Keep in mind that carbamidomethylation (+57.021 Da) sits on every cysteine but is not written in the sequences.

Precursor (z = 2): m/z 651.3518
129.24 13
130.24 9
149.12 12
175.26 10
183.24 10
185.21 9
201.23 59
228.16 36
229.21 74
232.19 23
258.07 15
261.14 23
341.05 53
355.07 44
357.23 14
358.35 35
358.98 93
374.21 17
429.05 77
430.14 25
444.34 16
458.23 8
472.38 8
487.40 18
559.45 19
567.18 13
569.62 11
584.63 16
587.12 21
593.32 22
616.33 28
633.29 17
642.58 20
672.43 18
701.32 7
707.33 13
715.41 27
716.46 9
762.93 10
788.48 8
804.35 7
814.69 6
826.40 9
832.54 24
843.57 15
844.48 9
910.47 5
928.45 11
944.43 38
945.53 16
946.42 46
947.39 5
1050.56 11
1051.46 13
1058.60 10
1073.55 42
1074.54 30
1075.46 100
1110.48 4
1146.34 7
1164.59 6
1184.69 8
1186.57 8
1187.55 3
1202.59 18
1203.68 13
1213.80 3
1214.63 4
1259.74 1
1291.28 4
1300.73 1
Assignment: VEETQVELLNK
Assignment confidence: secure
Other possibilities: none close
Modifications: none
Chemical formula: C56H96N14O21
Precursor error: +1.2 ppm
Intensity explained: 39%
Bond coverage: 9 of 10
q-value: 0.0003
Protein match: Caveolae-associated protein 4b (cavin4b, Q5PQY9)
Residues: 103-113
Taxon: Danio rerio
Order not fixed by the main ion series: N10-K11
Fragment annotation: 229.21 [b2] | 201.23 [a2] | 1073.55 [y9] | 944.43 [y8] | 358.35 [y6++ or b3] | 1074.54 [y9 13C] | 616.33 [y5] | 715.41 [y6] | 261.14 [y2] | 587.12 [b5] | 642.58 [precursor-H2O++] | 487.40 [y4] | 1202.59 [y10] | 374.21 [y3] | 945.53 [y8 13C] | 843.57 [y7] | 357.23 [y3-NH3] | 1203.68 [y10 13C] | 928.45 [b8] | 826.40 [y7-NH3] | 844.48 [y7 13C] | 716.46 [y6 13C] | 1184.69 [y10-H2O] | 910.47 [b8-H2O]

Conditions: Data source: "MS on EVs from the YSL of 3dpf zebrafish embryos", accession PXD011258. The biological source of the sample is Danio rerio. Sample conditions: material: extracellular vesicles. Protease: trypsin. Spectra were acquired by HCD fragmentation; the instrument was LTQ Orbitrap. Fragment m/z values are accurate only to about 0.5.